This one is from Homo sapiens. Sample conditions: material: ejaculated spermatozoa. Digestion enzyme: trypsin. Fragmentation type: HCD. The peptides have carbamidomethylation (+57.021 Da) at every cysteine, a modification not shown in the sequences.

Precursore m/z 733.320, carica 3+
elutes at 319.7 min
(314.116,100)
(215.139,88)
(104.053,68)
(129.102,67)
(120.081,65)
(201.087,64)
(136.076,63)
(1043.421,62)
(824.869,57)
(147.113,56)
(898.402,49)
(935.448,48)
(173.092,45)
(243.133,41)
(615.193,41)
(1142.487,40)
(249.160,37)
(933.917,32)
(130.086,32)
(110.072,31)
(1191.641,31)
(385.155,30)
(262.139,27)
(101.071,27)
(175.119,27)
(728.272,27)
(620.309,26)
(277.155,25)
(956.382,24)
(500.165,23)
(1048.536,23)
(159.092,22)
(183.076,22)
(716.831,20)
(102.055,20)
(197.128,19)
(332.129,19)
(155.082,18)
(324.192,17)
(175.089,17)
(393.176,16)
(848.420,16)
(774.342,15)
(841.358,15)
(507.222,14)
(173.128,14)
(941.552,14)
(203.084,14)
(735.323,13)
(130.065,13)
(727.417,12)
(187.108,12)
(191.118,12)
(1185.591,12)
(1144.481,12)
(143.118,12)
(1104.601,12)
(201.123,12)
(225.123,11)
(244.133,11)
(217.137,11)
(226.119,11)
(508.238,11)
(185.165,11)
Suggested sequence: EAMAFTDCSHLSLDLNMDK
P(correct): 0.90
Mods: only the fixed ones | Molecular formula: C91H144N24O33S3 | Calculated mass: 2196.9490 Da | Explained intensity: 56% | Bond coverage: 15 of 18 | Protein: Nuclear pore membrane glycoprotein 210-like (NUP210L, Q5VU65) | Neutral mass: 2196.938 Da
Interpreted peaks: [(102.055, "a1+"), (104.053, "immonium M"), (110.072, "immonium H"), (120.081, "immonium F"), (129.102, "y1-H2O+"), (130.086, "y1-NH3+"), (147.113, "y1+"), (173.092, "a2+"), (173.128, "internal LS-CO"), (175.089, "internal AM-CO"), (183.076, "b2-H2O+"), (201.087, "b2+"), (201.123, "internal LS"), (203.084, "internal AM"), (262.139, "y2+"), (314.116, "b3-H2O+"), (332.129, "b3+"), (385.155, "b4-H2O+"), (393.176, "y3+"), (507.222, "y4+"), (620.309, "y5+"), (716.831, "y12++"), (774.342, "y13++"), (824.869, "y14++"), (848.420, "y7+"), (898.402, "y15++"), (933.917, "y16++"), (935.448, "y8+"), (1048.536, "y9+"), (1185.591, "y10+")]